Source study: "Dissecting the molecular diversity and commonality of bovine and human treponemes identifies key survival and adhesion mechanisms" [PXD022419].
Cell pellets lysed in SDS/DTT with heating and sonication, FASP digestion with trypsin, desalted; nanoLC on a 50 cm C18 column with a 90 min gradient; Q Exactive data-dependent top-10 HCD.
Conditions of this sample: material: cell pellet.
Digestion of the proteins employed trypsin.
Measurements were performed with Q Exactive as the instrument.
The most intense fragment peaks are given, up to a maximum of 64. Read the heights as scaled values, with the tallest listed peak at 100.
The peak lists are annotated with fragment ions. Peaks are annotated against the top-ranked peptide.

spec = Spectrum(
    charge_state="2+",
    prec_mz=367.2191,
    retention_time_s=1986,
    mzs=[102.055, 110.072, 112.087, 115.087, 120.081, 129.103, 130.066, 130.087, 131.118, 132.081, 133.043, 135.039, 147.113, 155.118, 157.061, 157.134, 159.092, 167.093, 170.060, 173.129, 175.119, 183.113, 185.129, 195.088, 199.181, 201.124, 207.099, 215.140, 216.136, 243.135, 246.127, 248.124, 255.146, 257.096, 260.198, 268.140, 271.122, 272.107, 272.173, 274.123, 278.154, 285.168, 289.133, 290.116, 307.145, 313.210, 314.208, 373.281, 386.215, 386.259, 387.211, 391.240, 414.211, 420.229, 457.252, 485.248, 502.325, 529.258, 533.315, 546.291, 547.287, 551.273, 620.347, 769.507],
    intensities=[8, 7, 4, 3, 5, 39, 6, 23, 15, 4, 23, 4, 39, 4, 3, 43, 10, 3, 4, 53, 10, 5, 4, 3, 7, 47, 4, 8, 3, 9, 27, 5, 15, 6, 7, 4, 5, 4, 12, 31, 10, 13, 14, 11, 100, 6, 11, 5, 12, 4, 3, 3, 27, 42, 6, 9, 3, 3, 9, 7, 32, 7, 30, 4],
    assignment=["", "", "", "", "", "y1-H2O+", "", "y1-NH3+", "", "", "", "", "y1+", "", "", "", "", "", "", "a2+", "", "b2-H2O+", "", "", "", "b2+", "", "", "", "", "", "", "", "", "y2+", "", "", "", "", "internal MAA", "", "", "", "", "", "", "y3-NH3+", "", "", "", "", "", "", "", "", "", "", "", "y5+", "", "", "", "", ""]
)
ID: SLMAAIK
Confidence: favoured
Runners-up: none